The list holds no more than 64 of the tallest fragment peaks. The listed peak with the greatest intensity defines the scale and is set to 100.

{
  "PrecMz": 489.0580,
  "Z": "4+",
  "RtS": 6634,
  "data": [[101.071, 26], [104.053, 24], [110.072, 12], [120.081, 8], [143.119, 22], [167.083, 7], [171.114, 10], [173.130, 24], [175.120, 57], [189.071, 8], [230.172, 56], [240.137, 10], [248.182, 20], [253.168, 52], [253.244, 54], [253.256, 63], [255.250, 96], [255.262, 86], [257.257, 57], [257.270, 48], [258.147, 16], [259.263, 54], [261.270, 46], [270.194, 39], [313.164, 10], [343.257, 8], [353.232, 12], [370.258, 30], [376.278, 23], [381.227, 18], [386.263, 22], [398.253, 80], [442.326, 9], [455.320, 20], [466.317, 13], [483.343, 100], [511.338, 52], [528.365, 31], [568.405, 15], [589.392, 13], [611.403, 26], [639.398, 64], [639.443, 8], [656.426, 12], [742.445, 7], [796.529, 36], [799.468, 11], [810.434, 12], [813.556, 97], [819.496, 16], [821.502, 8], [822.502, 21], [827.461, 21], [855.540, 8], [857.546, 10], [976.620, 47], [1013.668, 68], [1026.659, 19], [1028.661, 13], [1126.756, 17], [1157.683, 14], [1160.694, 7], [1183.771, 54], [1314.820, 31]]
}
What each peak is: 483.343 a4 | 813.556 y5 | 398.253 b3 | 1013.668 y7 | 639.398 b5 | 175.120 y1 | 230.172 cleaved tag | 1183.771 y9 | 253.168 b2-17 | 511.338 b4 | 270.194 b2 | 796.529 y5-17 | 1314.820 y10 | 370.258 a3 | 101.071 immonium Q | 611.403 a5 | 104.053 immonium M | 827.461 b7 | 381.227 b3-17 | 1126.756 y8 | 258.147 internal GLS | 568.405 internal LPK[TMT6plex] | 810.434 b7-17 | 799.468 a7 | 240.137 internal GLS-18 | 639.443 internal PK[TMT6plex]LA
Ranked matches:
1) LRQIQMGLSLPK[TMT6plex]LAR, probability 99%
Calculated monoisotopic mass: 1952.1920 Da
Precursor error: +5.6 ppm
Protein: Vitellogenin (MGAL_10B083961, A0A8B6F3S5)
Location: 1651-1665
Protein's organism: Mytilus galloprovincialis
Order not fixed by the main ion series: L1-R2, S9-L10, P11-A14

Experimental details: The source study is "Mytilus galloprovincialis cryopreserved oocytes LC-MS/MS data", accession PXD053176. The sample was sourced from Mytilus galloprovincialis. Proteins were proteolysed with trypsin. Source instrument: LTQ Orbitrap Elite.